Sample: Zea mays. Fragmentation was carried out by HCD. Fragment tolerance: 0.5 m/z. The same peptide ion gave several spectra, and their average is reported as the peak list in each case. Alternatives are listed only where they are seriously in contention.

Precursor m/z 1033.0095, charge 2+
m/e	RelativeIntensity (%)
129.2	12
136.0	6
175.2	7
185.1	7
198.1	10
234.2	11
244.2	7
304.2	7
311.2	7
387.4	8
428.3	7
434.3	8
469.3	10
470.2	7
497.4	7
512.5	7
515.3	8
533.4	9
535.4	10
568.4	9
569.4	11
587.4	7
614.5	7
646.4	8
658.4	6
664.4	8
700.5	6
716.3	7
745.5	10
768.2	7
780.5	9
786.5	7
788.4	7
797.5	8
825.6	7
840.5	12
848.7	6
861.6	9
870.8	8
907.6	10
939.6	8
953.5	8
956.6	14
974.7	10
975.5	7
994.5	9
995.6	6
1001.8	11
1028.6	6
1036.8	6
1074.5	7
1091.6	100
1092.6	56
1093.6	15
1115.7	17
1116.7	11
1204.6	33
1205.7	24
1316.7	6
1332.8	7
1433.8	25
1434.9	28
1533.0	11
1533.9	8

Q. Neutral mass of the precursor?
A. Result 2064.004 Da; calc: (m/z − 1.00728) × 2.

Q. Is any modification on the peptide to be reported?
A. Yes, the peptide has oxidation on M6.

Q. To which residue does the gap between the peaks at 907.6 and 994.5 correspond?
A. Spacing 86.9 -> serine (S), residue mass 87.0.

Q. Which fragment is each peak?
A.
234.2	y2
434.3	y4
535.4	y5
664.4	y6
907.6	y8
994.5	y9
1091.6	y10
1204.6	y11
1332.8	y12
1433.8	y13
1533.0	y14
840.5	y15^2
533.4	b6
861.6	b9
974.7	b10
129.2	y1-H2O
646.4	y6-H2O
1074.5	y10-NH3
198.1	b3-H2O
311.2	b4-H2O
515.3	b6-H2O
614.5	b7-H2O
956.6	b10-H2O
975.5	b10 isotope
995.6	y9 isotope
1092.6	y10 isotope
1205.7	y11 isotope
1434.9	y13 isotope
1533.9	y14 isotope

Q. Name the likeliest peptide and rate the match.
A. GSALGM[Oxidation]VTQLPSQDETSISK
Confidence: 99%